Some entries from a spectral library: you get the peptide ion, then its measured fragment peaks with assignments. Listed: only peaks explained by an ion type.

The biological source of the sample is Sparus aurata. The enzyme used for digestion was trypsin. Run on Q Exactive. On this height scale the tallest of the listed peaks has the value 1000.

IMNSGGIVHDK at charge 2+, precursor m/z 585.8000
  [84.081, 233] [immonium K-NH3]
  [86.097, 1000] [immonium L/I]
  [104.053, 79] [immonium M]
  [110.072, 404] [immonium H]
  [129.102, 270] [y1-H2O+]
  [130.086, 100] [y1-NH3+]
  [147.113, 250] [y1+]
  [217.137, 748] [a2+]
  [244.129, 245] [y2-H2O+]
  [262.140, 77] [y2+]
  [381.189, 87] [y3-H2O+]
  [399.198, 307] [y3+]
  [463.739, 114] [y9++]
  [498.266, 145] [y4+]
  [725.392, 160] [y7+]
  [812.423, 121] [y8+]
  [909.442, 109] [y9-NH3+]
  [926.463, 223] [y9+]
Estimated probability: 99%